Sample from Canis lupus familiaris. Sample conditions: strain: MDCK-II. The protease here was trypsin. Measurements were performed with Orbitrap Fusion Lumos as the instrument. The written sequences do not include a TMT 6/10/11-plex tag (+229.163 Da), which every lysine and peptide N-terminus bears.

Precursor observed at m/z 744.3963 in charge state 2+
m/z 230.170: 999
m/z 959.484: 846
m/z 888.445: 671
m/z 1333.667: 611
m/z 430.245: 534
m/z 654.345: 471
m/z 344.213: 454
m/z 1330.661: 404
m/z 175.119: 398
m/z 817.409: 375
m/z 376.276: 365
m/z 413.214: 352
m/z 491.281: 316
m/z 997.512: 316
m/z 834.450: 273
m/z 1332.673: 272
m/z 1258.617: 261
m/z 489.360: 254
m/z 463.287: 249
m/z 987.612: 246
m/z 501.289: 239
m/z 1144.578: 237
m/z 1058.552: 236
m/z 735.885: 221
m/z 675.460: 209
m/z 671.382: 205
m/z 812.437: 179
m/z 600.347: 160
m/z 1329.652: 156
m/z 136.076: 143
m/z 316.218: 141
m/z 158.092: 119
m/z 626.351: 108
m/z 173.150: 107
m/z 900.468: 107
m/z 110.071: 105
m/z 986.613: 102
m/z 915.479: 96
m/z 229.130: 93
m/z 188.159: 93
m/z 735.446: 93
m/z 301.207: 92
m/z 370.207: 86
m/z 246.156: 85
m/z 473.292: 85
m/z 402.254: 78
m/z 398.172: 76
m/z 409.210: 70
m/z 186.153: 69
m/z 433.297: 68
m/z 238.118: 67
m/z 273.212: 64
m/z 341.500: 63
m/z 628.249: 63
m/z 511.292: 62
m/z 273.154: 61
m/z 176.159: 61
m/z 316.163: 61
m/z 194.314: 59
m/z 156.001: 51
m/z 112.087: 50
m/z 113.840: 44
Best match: NFYYAAVPSAR, 99%
Chemical formula: C67[13C]4H103N16[15N]O18 | Calculated mass: 1486.7772 Da | Explained intensity: 62% | Cleavages seen: 9 of 10
Peak assignments: 112.09 [immonium R-NH3] | 136.08 [immonium Y] | 158.09 [y1-NH3] | 175.12 [y1] | 229.13 [y2-NH3] | 230.17 [intact tag] | 246.16 [y2] | 316.16 [y3-NH3] | 316.22 [a1] | 344.21 [b1] | 398.17 [int. YYA] | 409.21 [y8-NH3++] | 413.21 [y4-NH3] | 430.25 [y4] | 463.29 [a2] | 491.28 [b2] | 600.35 [y6] | 626.35 [a3] | 654.35 [b3] | 671.38 [y7] | 735.89 [precursor-NH3++] | 817.41 [b4] | 834.45 [y8] | 888.45 [b5] | 959.48 [b6] | 997.51 [y9] | 1058.55 [b7] | 1144.58 [y10]